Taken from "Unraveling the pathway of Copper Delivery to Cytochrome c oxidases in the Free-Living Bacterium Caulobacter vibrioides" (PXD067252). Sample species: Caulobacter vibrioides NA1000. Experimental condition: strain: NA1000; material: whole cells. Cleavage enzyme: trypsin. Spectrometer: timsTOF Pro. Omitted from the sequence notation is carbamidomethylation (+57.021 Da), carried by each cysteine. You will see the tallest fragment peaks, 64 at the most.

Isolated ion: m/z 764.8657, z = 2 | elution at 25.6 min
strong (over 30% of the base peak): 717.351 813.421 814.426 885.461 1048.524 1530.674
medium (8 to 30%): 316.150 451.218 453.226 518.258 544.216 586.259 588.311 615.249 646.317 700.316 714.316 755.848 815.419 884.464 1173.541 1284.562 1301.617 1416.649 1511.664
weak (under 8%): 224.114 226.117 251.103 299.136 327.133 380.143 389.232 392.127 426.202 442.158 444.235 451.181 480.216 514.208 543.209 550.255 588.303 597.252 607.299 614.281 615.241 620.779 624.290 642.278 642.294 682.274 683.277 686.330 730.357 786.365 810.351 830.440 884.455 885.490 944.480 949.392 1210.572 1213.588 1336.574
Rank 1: LDQNNNLAQDDLR (0.90)
Elemental formula: C61H101N21O25 | Error: -7.1 ppm | Explained intensity: 12% | Protein match: TonB-dependent receptor (CCNA_03249, A0A0H3CBW4) | Position in protein: 310-322 | Neutral mass: 1527.717 Da
Annotated peaks: 518.26: y4, 646.32: y5, 682.27: b6-NH3, 717.35: y6, 830.44: y7, 944.48: y8
Probable co-eluting peptide: VTDYYAPQAEGGVR, charge 2, m/z 763.37; its peaks: 316.15: b3, 588.31: y6, 642.28: b5, 813.42: y8, 884.46: y9